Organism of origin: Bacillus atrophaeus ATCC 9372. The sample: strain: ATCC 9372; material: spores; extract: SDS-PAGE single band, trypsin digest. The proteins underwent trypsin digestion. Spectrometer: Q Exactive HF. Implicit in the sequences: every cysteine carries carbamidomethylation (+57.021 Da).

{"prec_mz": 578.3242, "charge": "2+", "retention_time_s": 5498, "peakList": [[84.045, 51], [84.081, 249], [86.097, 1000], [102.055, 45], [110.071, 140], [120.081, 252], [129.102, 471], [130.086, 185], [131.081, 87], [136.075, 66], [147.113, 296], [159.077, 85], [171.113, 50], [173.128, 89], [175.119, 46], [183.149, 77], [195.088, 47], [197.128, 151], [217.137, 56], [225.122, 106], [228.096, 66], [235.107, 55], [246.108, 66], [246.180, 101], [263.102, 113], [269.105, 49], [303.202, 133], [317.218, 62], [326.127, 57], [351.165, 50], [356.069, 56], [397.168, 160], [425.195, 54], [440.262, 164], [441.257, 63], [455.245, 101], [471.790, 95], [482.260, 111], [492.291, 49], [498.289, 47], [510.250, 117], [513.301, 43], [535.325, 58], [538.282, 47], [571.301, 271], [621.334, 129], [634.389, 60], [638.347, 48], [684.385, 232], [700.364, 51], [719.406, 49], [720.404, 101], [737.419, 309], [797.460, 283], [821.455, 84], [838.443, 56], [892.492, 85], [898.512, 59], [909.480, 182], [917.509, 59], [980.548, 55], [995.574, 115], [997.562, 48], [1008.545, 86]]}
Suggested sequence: SASIYVAFAVK
Probability correct: 99%
Matched intensity: 46% | Backbone bonds with an ion: 8 of 10 | Protein match: Isoleucine--tRNA ligase (ileS, A0ABM5LW45) | Observed mass: 1154.634 Da | Order taken from the database: S1-A2, A7-F8
Assigned peaks:
Imm-L/I	86.097
y1-H2O	129.102
y1	147.113
y7	797.460
Imm-F	120.081
Imm-K-NH3	84.081
y1-NH3	130.086
b6	621.334
y2	246.180
a2	131.081
b2	159.077
Imm-Y	136.075
b3-H2O	228.096
b3	246.108
y3	317.218
y6	634.389
y5	535.325
y9-NH3	980.548
y9	997.562